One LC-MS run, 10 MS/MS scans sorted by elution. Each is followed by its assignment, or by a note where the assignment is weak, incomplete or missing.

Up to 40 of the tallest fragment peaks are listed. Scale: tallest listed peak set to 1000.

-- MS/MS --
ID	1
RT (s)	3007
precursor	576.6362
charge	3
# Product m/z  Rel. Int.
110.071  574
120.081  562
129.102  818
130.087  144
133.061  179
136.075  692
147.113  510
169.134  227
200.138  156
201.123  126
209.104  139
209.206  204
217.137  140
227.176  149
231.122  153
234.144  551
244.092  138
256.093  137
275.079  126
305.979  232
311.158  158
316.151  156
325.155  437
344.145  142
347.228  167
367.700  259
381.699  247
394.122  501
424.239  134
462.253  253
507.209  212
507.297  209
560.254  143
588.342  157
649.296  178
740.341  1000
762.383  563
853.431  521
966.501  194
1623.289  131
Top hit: [Delta:H(2)C(2)]-DNGKHALIIYDDLSK [likely]
Peak assignments: 147.113 y1, 234.144 y2, 347.228 y3, 462.253 y4, 740.341 y6, 853.431 y7, 966.501 y8, 256.093 b2, 649.296 b6, 325.155 b6++, 762.383 b7, 381.699 b7++, 129.102 y1-H2O, 130.087 y1-NH3, 560.254 b5-H2O, 316.151 b6-H2O++, 201.123 internal LS, 209.104 internal HA, 227.176 internal LI, 344.145 internal DDL, 394.122 internal YDD, 507.209 internal IYDD, 110.071 H immonium, 136.075 Y immonium

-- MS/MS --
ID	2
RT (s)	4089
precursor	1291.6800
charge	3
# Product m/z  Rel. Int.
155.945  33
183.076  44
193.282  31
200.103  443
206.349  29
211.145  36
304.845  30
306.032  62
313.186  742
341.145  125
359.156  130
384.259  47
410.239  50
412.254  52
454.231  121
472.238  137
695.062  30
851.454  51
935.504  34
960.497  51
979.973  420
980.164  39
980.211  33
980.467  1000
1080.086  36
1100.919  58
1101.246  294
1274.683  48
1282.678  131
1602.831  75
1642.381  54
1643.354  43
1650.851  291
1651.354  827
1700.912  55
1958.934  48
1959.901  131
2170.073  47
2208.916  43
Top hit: DGSVLVPPALQ[Deamidated]SYLGTDRITAPTHVPLQYIGPNQPR at M+1 [long shot]; DGSVLVPPALQSYLGTDRITAPTHVPLQYIGPN[Deamidated]QPR at M+1 [long shot]; DGSVLVPPALQSYLGTDRITAPTHVPLQYIGPNQ[Deamidated]PR at M+1 [long shot]
Peak assignments, assuming the first: 1282.678 y11, 1651.354 y30++, 1700.912 y31++, 359.156 b4, 472.238 b5, 1602.831 b30++, 1642.381 y30-H2O++, 341.145 b4-H2O, 454.231 b5-H2O

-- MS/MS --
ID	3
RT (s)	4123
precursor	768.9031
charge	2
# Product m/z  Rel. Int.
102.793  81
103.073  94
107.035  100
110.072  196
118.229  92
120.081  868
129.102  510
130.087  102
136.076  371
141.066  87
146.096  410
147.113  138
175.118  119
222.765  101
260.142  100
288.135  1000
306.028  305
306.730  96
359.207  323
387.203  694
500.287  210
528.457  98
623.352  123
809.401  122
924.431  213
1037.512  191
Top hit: [Delta:H(2)C(2)]-GGFVLLDGETFEVK [very likely]
PTMs: an acetaldehyde adduct on the N-terminus
Peak assignments: 147.113 y1, 809.401 y7, 924.431 y8, 1037.512 y9, 141.066 b2, 288.135 b3, 387.203 b4, 500.287 b5, 129.102 y1-H2O, 130.087 y1-NH3, 260.142 a3, 359.207 a4, 120.081 F immonium

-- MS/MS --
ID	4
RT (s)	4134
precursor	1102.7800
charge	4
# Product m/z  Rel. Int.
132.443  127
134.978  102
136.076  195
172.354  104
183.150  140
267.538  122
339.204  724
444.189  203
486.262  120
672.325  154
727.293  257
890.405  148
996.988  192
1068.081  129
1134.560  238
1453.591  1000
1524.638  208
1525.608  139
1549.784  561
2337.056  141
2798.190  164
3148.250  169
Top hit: RLTDADAM[Oxidation]KYTIVVSATASDAAPLQYLAPYSGC[Carbamidomethyl]SMGEYFR at M+2 [toss-up]
Peak assignments: 1453.591 y12, 727.293 y12++, 1524.638 y13, 486.262 b4, 672.325 b6, 890.405 b8, 1134.560 b22++, 996.988 b19-H2O++, 339.204 internal PLQ, 136.076 Y immonium

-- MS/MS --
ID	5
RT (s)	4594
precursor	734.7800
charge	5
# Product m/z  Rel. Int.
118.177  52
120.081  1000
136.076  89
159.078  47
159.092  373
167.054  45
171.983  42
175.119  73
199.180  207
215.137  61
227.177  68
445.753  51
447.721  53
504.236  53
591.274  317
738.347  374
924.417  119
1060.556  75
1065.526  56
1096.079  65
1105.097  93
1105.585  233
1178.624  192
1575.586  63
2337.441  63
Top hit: IITAESGKPLKEAHGEILYSAFFLEWFSEEAR at M+1 [very likely]
PTMs: none
Peak assignments: 175.119 y1, 504.236 y4, 591.274 y5, 738.347 y6, 924.417 y7, 227.177 b2, 1105.097 b21++, 1178.624 b22++, 1060.556 b20-H2O++, 1096.079 b21-H2O++, 199.180 a2, 159.078 internal SA, 120.081 F immonium, 136.076 Y immonium, 159.092 W immonium

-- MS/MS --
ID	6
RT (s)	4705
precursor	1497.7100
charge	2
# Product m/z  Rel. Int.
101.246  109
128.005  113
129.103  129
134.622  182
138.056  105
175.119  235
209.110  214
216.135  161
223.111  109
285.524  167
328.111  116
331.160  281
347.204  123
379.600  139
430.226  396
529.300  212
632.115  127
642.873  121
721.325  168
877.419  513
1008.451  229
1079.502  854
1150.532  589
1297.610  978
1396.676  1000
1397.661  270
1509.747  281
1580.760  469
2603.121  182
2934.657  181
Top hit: SKDVVDYSEENFAIVFAAMGVNMETAR at M+1 [very likely]
PTMs: none
Peak assignments: 175.119 y1, 347.204 y3, 721.325 y6, 877.419 y8, 1008.451 y9, 1079.502 y10, 1150.532 y11, 1297.610 y12, 1396.676 y13, 1509.747 y14, 216.135 b2, 331.160 b3, 430.226 b4, 529.300 b5

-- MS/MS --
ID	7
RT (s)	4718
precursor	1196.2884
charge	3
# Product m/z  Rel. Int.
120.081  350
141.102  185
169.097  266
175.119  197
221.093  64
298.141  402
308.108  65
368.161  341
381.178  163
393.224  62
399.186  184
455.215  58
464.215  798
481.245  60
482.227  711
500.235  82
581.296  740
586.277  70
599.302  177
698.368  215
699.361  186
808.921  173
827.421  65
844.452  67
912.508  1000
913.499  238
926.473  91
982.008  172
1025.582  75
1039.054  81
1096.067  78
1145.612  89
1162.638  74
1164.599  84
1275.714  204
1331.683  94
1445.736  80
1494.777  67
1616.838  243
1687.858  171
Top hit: [Delta:H(2)C(2)]-AAETTVVEVEEIVDIGAFAPEDIHIPQIYVHR [very likely]
PTMs: an acetaldehyde adduct on the N-terminus
Peak assignments: 175.119 y1, 912.508 y7, 1025.582 y8, 1162.638 y9, 1275.714 y10, 1616.838 y13, 808.921 y13++, 1687.858 y14, 844.452 y14++, 982.008 y17++, 1096.067 y19++, 1145.612 y20++, 1494.777 y26++, 169.097 b2, 298.141 b3, 399.186 b4, 500.235 b5, 599.302 b6, 698.368 b7, 827.421 b8, 926.473 b9, 381.178 b4-H2O, 482.227 b5-H2O, 581.296 b6-H2O, 141.102 a2, 455.215 internal PEDI, 120.081 F immonium

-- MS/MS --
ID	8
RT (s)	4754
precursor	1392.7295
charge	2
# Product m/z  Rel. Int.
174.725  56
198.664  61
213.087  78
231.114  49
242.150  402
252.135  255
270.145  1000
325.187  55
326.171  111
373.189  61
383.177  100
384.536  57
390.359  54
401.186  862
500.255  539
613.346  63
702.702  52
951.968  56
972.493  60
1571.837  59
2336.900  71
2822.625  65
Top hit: [Acetyl]-NIMVIPDLYLNAGGVTVSYFEWLK [toss-up]
Peak assignments: 972.493 y7, 270.145 b2, 401.186 b3, 500.255 b4, 252.135 b2-H2O, 383.177 b3-H2O, 242.150 a2, 373.189 a3, 213.087 internal PD, 326.171 internal IPD

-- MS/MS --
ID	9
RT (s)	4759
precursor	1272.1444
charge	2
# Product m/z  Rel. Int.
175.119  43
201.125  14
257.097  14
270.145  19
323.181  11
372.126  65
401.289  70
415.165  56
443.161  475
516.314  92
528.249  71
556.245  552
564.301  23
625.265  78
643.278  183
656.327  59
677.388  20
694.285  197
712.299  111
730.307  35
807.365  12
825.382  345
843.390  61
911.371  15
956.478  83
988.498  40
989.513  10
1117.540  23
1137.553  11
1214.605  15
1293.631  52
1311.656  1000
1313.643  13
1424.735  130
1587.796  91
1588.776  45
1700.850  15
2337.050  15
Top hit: C[Pyro-carbamidomethyl]LDAISSLLYLPPEQQTDDLLR [likely]
Peak assignments: 175.119 y1, 401.289 y3, 516.314 y4, 988.498 y8, 1117.540 y9, 1214.605 y10, 1311.656 y11, 656.327 y11++, 1424.735 y12, 1587.796 y13, 257.097 b2, 372.126 b3, 443.161 b4, 556.245 b5, 643.278 b6, 730.307 b7, 843.390 b8, 956.478 b9, 1293.631 y11-H2O, 625.265 b6-H2O, 712.299 b7-H2O, 825.382 b8-H2O, 415.165 a4, 528.249 a5, 201.125 internal IS

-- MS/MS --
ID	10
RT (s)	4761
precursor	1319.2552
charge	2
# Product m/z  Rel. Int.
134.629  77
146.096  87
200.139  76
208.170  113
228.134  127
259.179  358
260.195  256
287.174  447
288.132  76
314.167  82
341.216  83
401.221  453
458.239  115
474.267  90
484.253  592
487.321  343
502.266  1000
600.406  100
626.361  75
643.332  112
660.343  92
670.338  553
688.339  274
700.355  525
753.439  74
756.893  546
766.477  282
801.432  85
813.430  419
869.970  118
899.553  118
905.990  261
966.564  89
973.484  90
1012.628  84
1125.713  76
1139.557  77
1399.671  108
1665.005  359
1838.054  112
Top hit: [Delta:H(2)C(2)]-IFNTWLGDPSKNLLLAEVINIIK [very likely]
PTMs: an acetaldehyde adduct on the N-terminus
Peak assignments: 260.195 y2, 487.321 y4, 600.406 y5, 899.553 y8, 1012.628 y9, 1125.713 y10, 1665.005 y15, 287.174 b2, 401.221 b3, 502.266 b4, 688.339 b5, 801.432 b6, 973.484 b8, 643.332 b11++, 700.355 b12++, 756.893 b13++, 813.430 b14++, 869.970 b15++, 966.564 y18-H2O++, 484.253 b4-H2O, 670.338 b5-H2O, 1139.557 b10-H2O, 259.179 a2, 474.267 a4, 660.343 a5, 200.139 internal NL-CO, 228.134 internal NL, 288.132 internal TW, 341.216 internal NLL, 458.239 internal TWLG

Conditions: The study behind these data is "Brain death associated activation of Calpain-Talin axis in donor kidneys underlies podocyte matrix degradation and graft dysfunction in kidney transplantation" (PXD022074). Organism of origin: Homo sapiens. Conditions of this sample: run type: fraction series; material: kidney cortex biopsy, pooled; fraction: gel slice 13. Peptides were produced with trypsin as the protease. The mass spectrometer was Q Exactive HF.